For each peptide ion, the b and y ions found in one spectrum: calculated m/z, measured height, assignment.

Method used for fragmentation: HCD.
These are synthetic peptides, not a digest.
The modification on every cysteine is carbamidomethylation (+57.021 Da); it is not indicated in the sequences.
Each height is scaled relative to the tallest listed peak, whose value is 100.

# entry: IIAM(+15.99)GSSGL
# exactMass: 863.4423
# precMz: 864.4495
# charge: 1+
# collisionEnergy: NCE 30
{638.28, 100.0} y7 / {567.24, 58.0} y6 / {502.27, 21.0} b5 / {445.25, 59.0} b4 / {420.21, 28.0} y5 / {298.21, 94.0} b3 /
{276.16, 21.0} y3 / {227.18, 23.0} b2 / {189.12, 12.0} y2

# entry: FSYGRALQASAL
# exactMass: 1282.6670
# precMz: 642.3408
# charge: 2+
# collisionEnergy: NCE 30
{1152.58, 41.3} b11 / {1136.61, 15.2} y11 / {1081.54, 67.4} b10 / {1049.57, 39.1} y10 / {994.51, 63.0} b9 / {923.47, 81.5} b8 /
{886.51, 18.5} y9 / {795.41, 62.0} b7 / {682.33, 18.5} b6 / {611.29, 13.0} b5 / {541.27, 19.6} b10(2+) / {497.76, 33.7} b9(2+) /
{489.27, 18.5} y5 / {462.24, 54.3} b8(2+) / {398.21, 10.9} b7(2+) / {361.21, 10.9} y4 / {290.17, 23.9} y3 / {235.11, 59.8} b2 /
{203.14, 100.0} y2 / {132.10, 78.3} y1

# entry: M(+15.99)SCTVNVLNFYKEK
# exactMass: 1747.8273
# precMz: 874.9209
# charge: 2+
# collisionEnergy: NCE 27
{1514.77, 7.0} y12 / {1354.74, 30.0} y11 / {1253.69, 40.0} y10 / {1182.53, 7.0} b10 / {1154.62, 100.0} y9 / {1040.58, 36.0} y8 /
{1035.46, 9.0} b9 / {941.51, 72.0} y7 / {921.42, 16.0} b8 / {828.43, 59.0} y6 / {808.33, 22.0} b7 / {801.40, 7.0} y13(2+) /
{757.89, 38.0} y12(2+) / {714.38, 28.0} y5 / {709.26, 9.0} b6 / {595.22, 10.0} b5 / {567.31, 24.0} y4 / {496.15, 17.0} b4 /
{404.25, 41.0} y3 / {395.11, 33.0} b3 / {276.16, 28.0} y2 / {235.07, 31.0} b2 / {147.11, 7.0} y1

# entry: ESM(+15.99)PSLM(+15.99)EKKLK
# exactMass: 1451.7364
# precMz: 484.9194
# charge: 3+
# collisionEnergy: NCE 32
{992.58, 4.0} y8 / {905.55, 3.0} y7 / {792.46, 3.0} y6 / {645.43, 3.0} y5 / {618.84, 3.0} y10(2+) / {545.32, 100.0} y9(2+) /
{516.39, 3.0} y4 / {496.79, 13.0} y8(2+) / {453.28, 6.0} y7(2+) / {396.74, 2.0} y6(2+) / {388.29, 4.0} y3 / {364.12, 2.0} b3 /
{260.20, 6.0} y2 / {217.08, 2.0} b2 / {147.11, 7.0} y1

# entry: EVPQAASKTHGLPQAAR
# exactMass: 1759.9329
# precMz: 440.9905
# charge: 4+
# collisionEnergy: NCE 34
{950.52, 15.0} y9 / {849.47, 28.0} y8 / {718.39, 21.0} y14(2+) / {712.41, 41.0} y7 / {655.39, 22.0} y6 / {654.36, 59.0} y13(2+) /
{618.84, 8.0} y12(2+) / {583.33, 14.0} y11(2+) / {542.30, 100.0} y5 / {525.27, 11.0} b10(2+) / {511.61, 33.0} y15(3+) / {505.94, 11.0} b15(3+) /
{475.76, 7.0} y9(2+) / {445.25, 22.0} y4 / {425.24, 19.0} y8(2+) / {407.22, 6.0} b12(3+) / {389.22, 8.0} y11(3+) / {326.17, 4.0} b3 /
{317.19, 46.0} y3 / {271.66, 34.0} y5(2+) / {246.16, 11.0} y2 / {229.12, 8.0} b2 / {175.12, 34.0} y1

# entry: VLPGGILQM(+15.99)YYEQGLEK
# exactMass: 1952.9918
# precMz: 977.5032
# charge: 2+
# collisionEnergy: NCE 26
{1741.85, 2.0} y15 / {1417.67, 4.0} y11 / {1304.58, 3.0} y10 / {1176.52, 2.0} y9 / {1029.49, 2.0} y8 / {927.97, 3.0} y16(2+) /
{871.43, 100.0} y15(2+) / {866.43, 1.0} y7 / {537.34, 2.0} b6 / {446.26, 1.0} y4 / {213.16, 1.0} b2

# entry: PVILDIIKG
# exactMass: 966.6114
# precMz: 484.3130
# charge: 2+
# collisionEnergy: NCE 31
{870.57, 21.0} y8 / {771.50, 71.0} y7 / {764.49, 4.0} b7 / {658.41, 31.0} y6 / {651.41, 26.0} b6 / {545.33, 15.0} y5 /
{538.32, 46.0} b5 / {430.30, 9.0} y4 / {423.30, 7.0} b4 / {317.22, 16.0} y3 / {310.21, 34.0} b3 / {204.13, 62.0} y2 /
{197.13, 100.0} b2

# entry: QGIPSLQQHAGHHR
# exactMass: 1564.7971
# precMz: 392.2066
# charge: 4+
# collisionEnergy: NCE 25
{842.41, 2.0} y7 / {714.35, 6.0} y6 / {634.32, 13.0} y11(2+) / {585.80, 41.0} y10(2+) / {577.30, 19.0} y5 / {542.28, 22.0} y9(2+) /
{506.26, 12.0} y4 / {485.74, 20.0} y8(2+) / {483.26, 4.0} b5 / {449.24, 3.0} y3 / {423.22, 100.0} y11(3+) / {421.71, 7.0} y7(2+) /
{390.87, 8.0} y10(3+) / {361.86, 4.0} y9(3+) / {357.68, 14.0} y6(2+) / {324.16, 1.0} y8(3+) / {312.18, 7.0} y2 / {299.17, 11.0} b3 /
{289.15, 5.0} y5(2+) / {186.09, 7.0} b2 / {175.12, 10.0} y1 / {156.59, 1.0} y2(2+)

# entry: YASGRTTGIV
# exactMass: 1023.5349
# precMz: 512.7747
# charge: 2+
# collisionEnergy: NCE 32
{907.46, 22.0} b9 / {861.48, 39.0} y9 / {794.38, 48.0} b8 / {790.44, 100.0} y8 / {737.36, 3.0} b7 / {703.41, 10.0} y7 /
{535.26, 1.0} b5 / {322.14, 1.0} b3 / {235.11, 20.0} b2 / {231.17, 3.0} y2 / {118.09, 18.0} y1

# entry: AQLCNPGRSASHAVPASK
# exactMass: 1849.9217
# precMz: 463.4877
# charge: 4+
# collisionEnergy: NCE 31
{1055.51, 2.0} b10 / {796.43, 2.0} y8 / {769.88, 27.0} y15(2+) / {709.40, 5.0} y7 / {689.86, 42.0} y14(2+) / {640.30, 2.0} b12(2+) /
{632.84, 68.0} y13(2+) / {587.26, 2.0} b5 / {584.32, 7.0} y12(2+) / {572.34, 21.0} y6 / {551.28, 54.0} y16(3+) / {539.94, 1.0} b16(3+) /
{528.26, 3.0} b10(2+) / {513.59, 39.0} y15(3+) / {501.30, 17.0} y5 / {460.24, 14.0} y14(3+) / {427.20, 1.0} b12(3+) / {422.23, 15.0} y13(3+) /
{402.23, 100.0} y4 / {398.72, 3.0} y8(2+) / {355.20, 12.0} y7(2+) / {313.19, 3.0} b3 / {305.18, 6.0} y3 / {234.14, 24.0} y2 /
{201.62, 2.0} y4(2+) / {200.10, 62.0} b2 / {147.11, 15.0} y1

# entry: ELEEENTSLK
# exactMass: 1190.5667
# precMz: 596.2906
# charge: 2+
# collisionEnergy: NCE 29
{949.45, 100.0} y8 / {820.40, 87.0} y7 / {691.36, 52.0} y6 / {562.32, 26.0} y5 / {448.28, 17.0} y4 / {347.23, 16.0} y3 /
{243.13, 23.0} b2 / {147.11, 21.0} y1

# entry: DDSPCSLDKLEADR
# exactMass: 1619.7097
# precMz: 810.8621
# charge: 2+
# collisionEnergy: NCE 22
{1446.61, 7.8} b13 / {1303.63, 3.9} y11 / {1260.54, 3.9} b11 / {1206.58, 2.6} y10 / {1131.50, 2.6} b10 / {1046.55, 3.9} y9 /
{1018.41, 1.3} b9 / {959.52, 2.6} y8 / {890.32, 6.5} b8 / {846.43, 6.5} y7 / {775.29, 2.6} b7 / {753.35, 36.4} y13(2+) /
{731.40, 13.0} y6 / {695.84, 100.0} y12(2+) / {652.32, 44.2} y11(2+) / {603.31, 3.9} y5 / {490.23, 2.6} y4 / {361.18, 6.5} y3 /
{231.06, 1.3} b2 / {175.12, 11.7} y1

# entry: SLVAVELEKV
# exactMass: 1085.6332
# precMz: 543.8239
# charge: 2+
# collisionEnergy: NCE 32
{886.52, 69.0} y8 / {787.46, 85.0} y7 / {716.42, 38.0} y6 / {617.35, 28.0} y5 / {599.34, 11.0} b6 / {488.31, 18.0} y4 /
{470.30, 3.0} b5 / {443.77, 2.0} y8(2+) / {375.22, 15.0} y3 / {371.23, 18.0} b4 / {358.71, 3.0} y6(2+) / {300.19, 29.0} b3 /
{246.18, 31.0} y2 / {201.12, 100.0} b2 / {118.09, 3.0} y1

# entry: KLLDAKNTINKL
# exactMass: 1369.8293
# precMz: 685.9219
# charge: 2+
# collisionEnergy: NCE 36
{1129.66, 77.3} y10 / {1111.65, 31.8} b10 / {1016.57, 59.1} y9 / {997.60, 36.4} b9 / {901.55, 27.3} y8 / {884.52, 45.4} b8 /
{830.51, 18.2} y7 / {702.41, 18.2} y6 / {669.43, 22.7} b6 / {541.33, 31.8} b5 / {470.30, 50.0} b4 / {374.24, 50.0} y3 /
{355.27, 31.8} b3 / {260.20, 100.0} y2 / {242.19, 50.0} b2